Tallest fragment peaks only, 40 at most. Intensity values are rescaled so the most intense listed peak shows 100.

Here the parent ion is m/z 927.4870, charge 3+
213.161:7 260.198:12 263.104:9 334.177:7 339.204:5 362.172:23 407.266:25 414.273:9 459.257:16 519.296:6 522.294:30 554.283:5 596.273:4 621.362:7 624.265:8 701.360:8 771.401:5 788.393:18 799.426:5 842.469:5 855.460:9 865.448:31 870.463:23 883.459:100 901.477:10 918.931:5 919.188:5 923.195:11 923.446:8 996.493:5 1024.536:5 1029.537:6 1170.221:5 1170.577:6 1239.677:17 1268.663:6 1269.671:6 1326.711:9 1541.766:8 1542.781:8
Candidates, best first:
1. GIRVNC(cam)VAPGPFWSPLQISGGQPQSK, 0.90
Calculated monoisotopic mass: 2779.4228 Da
Share of listed intensity explained: 52%
Measured neutral mass: 2779.439 Da
Residues the ladder does not order: G1-V7, P9-G10, P11-F12, P15-L16, G20-Q22, P23-K26
Annotation:
mz,ion
883.459,y9-H2O
870.463,b8
788.393,y8
1239.677,y12
459.257,y4
901.477,y9
1326.711,y13
1542.781,b14 isotope
1541.766,b14
701.360,y7
1269.671,b12 isotope
1268.663,b12
1029.537,y10
842.469,a8
771.401,b14++
1024.536,b10
339.204,int. PLQ
799.426,b7

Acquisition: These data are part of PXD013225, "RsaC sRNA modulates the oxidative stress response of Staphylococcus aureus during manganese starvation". The sample originates from Staphylococcus aureus. Recorded for this sample: material: cytoplasmic proteins; method: label-free nanoLC-MS/MS. Proteins were proteolysed with trypsin.